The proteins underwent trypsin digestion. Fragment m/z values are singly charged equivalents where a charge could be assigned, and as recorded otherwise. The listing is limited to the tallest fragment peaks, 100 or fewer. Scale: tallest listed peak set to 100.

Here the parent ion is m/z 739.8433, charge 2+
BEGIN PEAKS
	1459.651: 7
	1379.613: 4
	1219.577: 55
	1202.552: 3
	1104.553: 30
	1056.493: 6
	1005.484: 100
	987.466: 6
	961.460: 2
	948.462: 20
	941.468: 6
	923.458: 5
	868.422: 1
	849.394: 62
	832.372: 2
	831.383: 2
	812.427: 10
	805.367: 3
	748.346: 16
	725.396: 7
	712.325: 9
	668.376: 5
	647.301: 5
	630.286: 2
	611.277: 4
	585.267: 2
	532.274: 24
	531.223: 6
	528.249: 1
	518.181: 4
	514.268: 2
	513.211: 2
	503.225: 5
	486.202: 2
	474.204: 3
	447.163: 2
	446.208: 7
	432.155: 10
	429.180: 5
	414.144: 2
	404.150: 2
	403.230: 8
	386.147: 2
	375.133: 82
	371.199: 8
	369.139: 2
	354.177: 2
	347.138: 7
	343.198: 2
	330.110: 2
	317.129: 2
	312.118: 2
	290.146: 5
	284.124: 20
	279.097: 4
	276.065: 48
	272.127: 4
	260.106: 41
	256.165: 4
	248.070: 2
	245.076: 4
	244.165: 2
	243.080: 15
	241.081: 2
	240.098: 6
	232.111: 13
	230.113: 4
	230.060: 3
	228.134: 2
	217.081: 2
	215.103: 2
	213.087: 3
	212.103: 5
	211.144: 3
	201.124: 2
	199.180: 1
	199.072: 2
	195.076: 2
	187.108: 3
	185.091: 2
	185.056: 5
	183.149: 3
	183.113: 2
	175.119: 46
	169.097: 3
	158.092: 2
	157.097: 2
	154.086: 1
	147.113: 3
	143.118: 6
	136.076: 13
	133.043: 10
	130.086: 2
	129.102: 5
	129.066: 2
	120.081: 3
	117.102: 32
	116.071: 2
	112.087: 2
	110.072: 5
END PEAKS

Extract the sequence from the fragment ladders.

A neutral mass of 1477.672 Da follows from the precursor at m/z 739.8433 with charge 2+.

y ions in order from the C-terminus, measured from water plus a proton (19.018):
y1 175.119: +156.101 = R
y2 290.146: +115.027 = D
y3 403.230: +113.084 = L/I
y4 532.274: +129.044 = E
y5 647.301: +115.027 = D
y6 748.346: +101.045 = T
y7 849.394: +101.048 = T
y8 948.462: +99.068 = V
y9 1005.484: +57.022 = G
y10 1104.553: +99.069 = V
y11 1219.577: +115.024 = D
y12 1379.613: +160.036 = C(+57.02)
From the end of the y ladder to the whole peptide (MH+): 99.07 = V

We read the b series from the N-terminus, starting from a proton (1.007):
b2 260.106: +259.099 = tentatively C(+57.02) + V, or M + Q, order unknown
b3 375.133: +115.027 = D
b4 474.204: +99.071 = V
b5 531.223: +57.019 = G
b6 630.286: +99.063 = V

The match is the peptide VC(cam)DVGVTTDEIDR. Its calculated mass is 1477.672 Da. These steps cannot tell L from I.

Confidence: 0.99
Interpreted peaks: {"y1": 175.119, "y2": 290.146, "y3": 403.230, "y4": 532.274, "y5": 647.301, "y6": 748.346, "y7": 849.394, "y8": 948.462, "y9": 1005.484, "y10": 1104.553, "y11": 1219.577, "y12": 1379.613, "b2": 260.106, "b3": 375.133, "b4": 474.204, "b5": 531.223, "b6": 630.286, "y1-17": 158.092, "y7-18": 831.383, "y9-18": 987.466, "y11-17": 1202.552, "b5-18": 513.211, "a2": 232.111, "a3": 347.138, "a4": 446.208, "a5": 503.225, "VG-28 internal": 129.102, "VG internal": 157.097, "VT-18 internal": 183.113, "DV-28 internal": 187.108, "TD-18 internal": 199.072, "VT internal": 201.124, "DV internal": 215.103, "TD internal": 217.081, "DE internal": 245.076, "C(cam)D-28 internal": 248.070, "VGV internal": 256.165, "C(cam)D internal": 276.065, "C(cam)DVG internal": 432.155, "imm(R-17)": 112.087, "imm(C(cam))": 133.043}